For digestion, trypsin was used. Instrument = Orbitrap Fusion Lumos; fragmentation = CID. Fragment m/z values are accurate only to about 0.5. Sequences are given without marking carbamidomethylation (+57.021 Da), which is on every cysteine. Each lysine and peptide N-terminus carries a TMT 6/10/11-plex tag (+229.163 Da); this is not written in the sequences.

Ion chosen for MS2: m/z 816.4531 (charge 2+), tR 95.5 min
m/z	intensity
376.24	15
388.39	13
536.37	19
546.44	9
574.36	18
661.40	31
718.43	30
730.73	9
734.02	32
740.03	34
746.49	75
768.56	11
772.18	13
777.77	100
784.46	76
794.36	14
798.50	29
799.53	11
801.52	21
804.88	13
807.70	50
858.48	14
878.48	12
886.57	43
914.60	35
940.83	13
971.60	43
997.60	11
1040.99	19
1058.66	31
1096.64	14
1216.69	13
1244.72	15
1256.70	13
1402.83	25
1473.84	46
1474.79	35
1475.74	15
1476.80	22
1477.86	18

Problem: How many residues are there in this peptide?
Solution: Residue count: 11.

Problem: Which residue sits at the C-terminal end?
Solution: Lysine (K)

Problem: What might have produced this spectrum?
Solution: GTWSGPAPLCK
P(correct): 99%

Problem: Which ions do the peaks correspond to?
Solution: 376.24 is y1, 388.39 is b2, 536.37 is y2, 546.44 is a3, 574.36 is b3, 661.40 is b4, 718.43 is b5, 746.49 is y4, 807.70 is p-H2O^2, 858.48 is a7, 886.57 is b7, 914.60 is y6, 971.60 is y7, 1058.66 is y8, 1096.64 is b9, 1244.72 is y9, 1256.70 is b10